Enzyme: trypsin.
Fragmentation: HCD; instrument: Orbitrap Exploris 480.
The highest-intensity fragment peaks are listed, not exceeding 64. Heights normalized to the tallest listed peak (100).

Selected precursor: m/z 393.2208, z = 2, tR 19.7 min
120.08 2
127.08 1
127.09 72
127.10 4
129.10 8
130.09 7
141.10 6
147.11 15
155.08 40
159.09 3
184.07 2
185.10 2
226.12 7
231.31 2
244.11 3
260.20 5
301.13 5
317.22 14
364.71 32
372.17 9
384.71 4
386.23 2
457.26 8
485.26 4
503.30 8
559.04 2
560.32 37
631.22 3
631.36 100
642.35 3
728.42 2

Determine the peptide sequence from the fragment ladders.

The precursor, m/z 393.2208 with charge state 2+, has neutral mass 784.427 Da.

y series from the C-terminal end, starting value H2O + H+ (19.018):
y1 147.11: +128.09 = K
y2 260.20: +113.09 = L/I
y3 317.22: +57.02 = G
y4 503.30: +186.08 = W
y5 560.32: +57.02 = G
y6 631.36: +71.04 = A
y7 728.42: +97.06 = P
What is left from the last y ion to MH+: 57.01 = G

For the b series, read from the N-terminus and start from a proton (1.007):
b2 155.08: +154.07 = a gap (could be G + P, in either order)
b3 226.12: +71.04 = A

Match: GPAGWGLK, calculated mass 784.423 Da. Note that the steps do not separate L from I.

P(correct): 99%
Annotated peaks: 127.09 a(2) | 129.10 y(1)-H2O | 130.09 y(1)-NH3 | 147.11 y(1) | 155.08 b(2) | 159.09 immonium W | 226.12 b(3) | 244.11 int(GW) | 260.20 y(2) | 301.13 int(GWG) | 317.22 y(3) | 364.71 y(7)(2+) | 372.17 int(AGWG) | 384.71 parent-NH3(2+) | 503.30 y(4) | 560.32 y(5) | 631.36 y(6) | 728.42 y(7)